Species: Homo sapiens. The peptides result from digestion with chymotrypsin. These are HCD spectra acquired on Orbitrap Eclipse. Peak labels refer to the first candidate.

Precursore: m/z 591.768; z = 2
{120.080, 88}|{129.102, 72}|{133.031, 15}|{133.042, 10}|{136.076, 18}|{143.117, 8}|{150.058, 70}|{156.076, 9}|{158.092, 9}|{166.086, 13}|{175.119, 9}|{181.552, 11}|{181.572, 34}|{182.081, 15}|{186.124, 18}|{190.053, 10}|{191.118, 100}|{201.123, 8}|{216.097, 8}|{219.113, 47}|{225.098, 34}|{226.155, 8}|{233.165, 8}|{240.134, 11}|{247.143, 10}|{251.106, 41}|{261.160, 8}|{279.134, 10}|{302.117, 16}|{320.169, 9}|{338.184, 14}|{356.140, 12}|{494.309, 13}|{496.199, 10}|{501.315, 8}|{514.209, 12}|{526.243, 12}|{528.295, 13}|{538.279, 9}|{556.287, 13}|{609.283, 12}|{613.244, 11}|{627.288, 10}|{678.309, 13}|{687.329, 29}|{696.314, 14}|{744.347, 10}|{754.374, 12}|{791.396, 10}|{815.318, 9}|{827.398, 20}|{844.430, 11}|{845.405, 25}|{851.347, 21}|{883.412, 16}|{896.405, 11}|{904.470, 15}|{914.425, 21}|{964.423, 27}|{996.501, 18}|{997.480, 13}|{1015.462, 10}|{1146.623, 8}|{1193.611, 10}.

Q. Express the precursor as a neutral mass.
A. 1181.521 Da, where the mass equals 2 times (m/z − 1.00728).

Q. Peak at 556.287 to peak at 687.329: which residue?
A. It works out to 131.042, which fits methionine (M) (residue mass 131.040).

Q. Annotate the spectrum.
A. y1 +M (150.058), y2 +T (251.106), y8 (851.347), y9 +I (964.423), b2 +AF (219.113), b5 +ISH (556.287), b6 +M (687.329), b7 +G (744.347), b8 +T (845.405), b5-H2O (538.279), b9-H2O (914.425), b10-H2O (1015.462), a2 (191.118), a5 (528.295), internal IS (201.123), internal SH (225.098), internal FI-CO (233.165), internal FI (261.160), internal ISH-H2O (320.169), internal ISH (338.184), internal SHM (356.140), immonium F (120.080)

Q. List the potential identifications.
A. AFISHMGTSTM
Probability: 0.99

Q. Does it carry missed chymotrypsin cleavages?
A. 1, namely after F2.